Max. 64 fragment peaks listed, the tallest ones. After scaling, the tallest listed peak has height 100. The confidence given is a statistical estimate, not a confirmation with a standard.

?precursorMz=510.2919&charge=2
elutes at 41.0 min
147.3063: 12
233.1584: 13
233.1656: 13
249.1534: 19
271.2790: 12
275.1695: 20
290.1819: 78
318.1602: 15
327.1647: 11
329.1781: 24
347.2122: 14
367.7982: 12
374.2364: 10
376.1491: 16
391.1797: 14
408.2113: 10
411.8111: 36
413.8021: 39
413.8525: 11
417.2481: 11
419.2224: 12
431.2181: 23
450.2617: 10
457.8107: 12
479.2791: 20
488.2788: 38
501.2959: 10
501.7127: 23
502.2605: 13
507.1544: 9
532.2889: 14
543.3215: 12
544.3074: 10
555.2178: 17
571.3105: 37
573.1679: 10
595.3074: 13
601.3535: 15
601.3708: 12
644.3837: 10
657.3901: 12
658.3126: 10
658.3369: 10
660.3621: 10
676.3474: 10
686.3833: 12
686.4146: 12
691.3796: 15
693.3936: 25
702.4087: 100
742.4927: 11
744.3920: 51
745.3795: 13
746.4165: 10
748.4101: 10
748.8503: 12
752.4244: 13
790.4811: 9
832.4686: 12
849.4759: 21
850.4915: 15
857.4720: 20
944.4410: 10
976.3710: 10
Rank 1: (+57.02)-LFTIGGVQK [probable]
Chemical formula: C47H78N12O13 | Monoisotopic mass: 1018.5811 Da | Precursor error: -11.6 ppm | Intensity explained: 27% | Bonds covered: 6 of 8 | From protein: WD repeat and HMG-box DNA-binding protein 1 (WDHD1, O75717) | Protein positions: 556-564 | Protein's organism: Homo sapiens | Observed mass: 1018.569 Da
Annotated peaks: 275.1695 y2; 374.2364 y3; 488.2788 y5; 702.4087 y7; 849.4759 y8; 419.2224 b3; 290.1819 a2; 329.1781 internal TIGG

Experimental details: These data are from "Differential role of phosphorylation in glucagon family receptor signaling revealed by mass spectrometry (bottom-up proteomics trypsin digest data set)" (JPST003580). Sample source (organism): Homo sapiens. Recorded for this sample: strain: FreeStyle 293-F; material: cells; treatment: vehicle (DMSO); time: 10 min. Proteolytic enzyme: trypsin.